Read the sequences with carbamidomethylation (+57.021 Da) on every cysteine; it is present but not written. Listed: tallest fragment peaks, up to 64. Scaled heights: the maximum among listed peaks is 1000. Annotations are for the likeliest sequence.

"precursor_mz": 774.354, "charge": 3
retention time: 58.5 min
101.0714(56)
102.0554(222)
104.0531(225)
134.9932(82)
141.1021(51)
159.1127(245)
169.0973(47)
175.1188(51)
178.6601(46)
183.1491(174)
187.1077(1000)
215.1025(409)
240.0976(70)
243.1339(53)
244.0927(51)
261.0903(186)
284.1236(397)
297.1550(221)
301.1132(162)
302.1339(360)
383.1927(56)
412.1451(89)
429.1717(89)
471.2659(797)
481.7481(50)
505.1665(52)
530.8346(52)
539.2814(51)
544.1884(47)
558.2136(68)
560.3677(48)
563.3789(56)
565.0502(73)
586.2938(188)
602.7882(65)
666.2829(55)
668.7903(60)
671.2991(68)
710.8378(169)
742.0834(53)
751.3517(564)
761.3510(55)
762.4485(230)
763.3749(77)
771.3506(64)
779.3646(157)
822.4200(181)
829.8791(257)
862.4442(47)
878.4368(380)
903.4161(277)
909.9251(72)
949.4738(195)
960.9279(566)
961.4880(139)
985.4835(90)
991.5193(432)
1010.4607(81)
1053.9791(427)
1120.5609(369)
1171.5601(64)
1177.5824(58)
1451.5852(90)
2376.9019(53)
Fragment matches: y1 at 175.1188, y4 at 471.2659, y5 at 586.2938, y7 at 822.4200, y8 at 985.4835, y9 at 1171.5601, y13++ at 829.8791, y14++ at 903.4161, y15++ at 960.9279, y16++ at 1010.4607, y17++ at 1053.9791, b2 at 215.1025, b3 at 302.1339, b3-H2O at 284.1236, b4-H2O at 383.1927, a2 at 187.1077, int PA-CO at 141.1021, int PA at 169.0973, int PAQ at 297.1550, imm. Q at 101.0714, imm. E at 102.0554
Proposed peptide: DVSVDFTQEEWYHVDPAQR (confidence 0.99)
Elemental formula: C103H145N27O35 | Source protein: Zinc finger protein 90 homolog (ZFP90, Q8TF47) | Position in protein: 18-36 | Organism: Homo sapiens | Observed mass: 2320.040 Da | Order not shown by the fragments: D1-V2, T7-E10, H13-V14, P16-Q18

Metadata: Sampled organism(s): Homo sapiens. U2OS cells expressing lysine-deficient SUMO (K0-SUMO); SUMO-conjugated proteins purified, digested with Lys-C, SUMO-modified peptides enriched, measured unfractionated and in fractions F0-F6 on a Q Exactive HF. Ions fragmented via HCD.